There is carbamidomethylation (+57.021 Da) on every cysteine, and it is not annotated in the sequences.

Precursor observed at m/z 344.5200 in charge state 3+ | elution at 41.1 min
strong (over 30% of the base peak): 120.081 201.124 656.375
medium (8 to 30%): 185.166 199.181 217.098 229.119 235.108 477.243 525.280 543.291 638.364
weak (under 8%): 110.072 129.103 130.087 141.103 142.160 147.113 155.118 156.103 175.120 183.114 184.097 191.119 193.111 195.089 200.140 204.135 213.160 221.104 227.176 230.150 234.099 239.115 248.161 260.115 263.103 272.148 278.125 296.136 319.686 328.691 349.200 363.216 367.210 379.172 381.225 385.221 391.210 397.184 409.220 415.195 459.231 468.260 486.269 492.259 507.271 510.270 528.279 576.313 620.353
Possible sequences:
  FN[Deamidated]ILGTHTK	fairly confident
Mods: deamidation on N2; Mass error: -6.4 ppm; Matched intensity: 76%; Protein: Signal transducer and activator of transcription 1-alpha/beta (STAT1, P42224); Residues: 380-388; Order not shown by the fragments: F1-N2
Fragment assignments: {"110.072": "immonium H", "120.081": "immonium F", "129.103": "y1-H2O", "130.087": "y1-NH3", "147.113": "y1", "199.181": "internal-IL-CO", "201.124": "internal-N[Deamidated]I-CO", "221.104": "internal-TH-H2O", "227.176": "internal-IL", "229.119": "internal-N[Deamidated]I", "230.150": "y2-H2O", "235.108": "a2", "239.115": "internal-TH", "248.161": "y2", "263.103": "b2", "272.148": "y5^2", "278.125": "internal-GTH-H2O", "296.136": "internal-GTH", "319.686": "y6-H2O^2", "328.691": "y6^2", "367.210": "y3-H2O", "385.221": "y3", "397.184": "internal-GTHT", "409.220": "internal-LGTH", "468.260": "y4-H2O", "486.269": "y4", "525.280": "y5-H2O", "528.279": "b5-H2O", "543.291": "y5", "638.364": "y6-H2O", "656.375": "y6"}

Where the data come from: The biological source of the sample is Homo sapiens. The protein sample was treated with trypsin for digestion. The method of fragmentation was HCD.